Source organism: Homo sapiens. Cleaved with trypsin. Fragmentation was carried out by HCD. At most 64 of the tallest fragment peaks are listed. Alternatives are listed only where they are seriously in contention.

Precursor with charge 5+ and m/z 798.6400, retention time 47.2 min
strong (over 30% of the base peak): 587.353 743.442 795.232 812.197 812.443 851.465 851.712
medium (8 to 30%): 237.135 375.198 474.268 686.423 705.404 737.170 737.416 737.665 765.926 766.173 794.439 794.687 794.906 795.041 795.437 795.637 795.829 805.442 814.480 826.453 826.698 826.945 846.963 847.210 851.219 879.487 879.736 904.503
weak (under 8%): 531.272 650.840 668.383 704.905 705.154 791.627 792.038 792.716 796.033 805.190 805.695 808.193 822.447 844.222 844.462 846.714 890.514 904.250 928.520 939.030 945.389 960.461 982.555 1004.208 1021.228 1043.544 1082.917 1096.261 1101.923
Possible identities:
  VHPAVVIRQRKSYRRKDGVFLYFEDNAGVIVNNK isolated at M+1 (0.70)
  VHPAVVIRQ(deam)RKSYRRKDGVFLYFEDNAGVIVNNK (0.20)
A deamidated peptide is hard to tell from a heavier isotope of the unmodified one.
Neutral mass: 3988.164 Da (M+1 peak)
Identified fragments (first sequence):
ion	m/z
b2	237.135
y3	375.198
y4	474.268
y5	587.353
y6	686.423
y7	743.442
precursor-NH3^5	795.041
y8	814.480
b22+++	890.514
y9	928.520
b24+++	982.555
y10	1043.544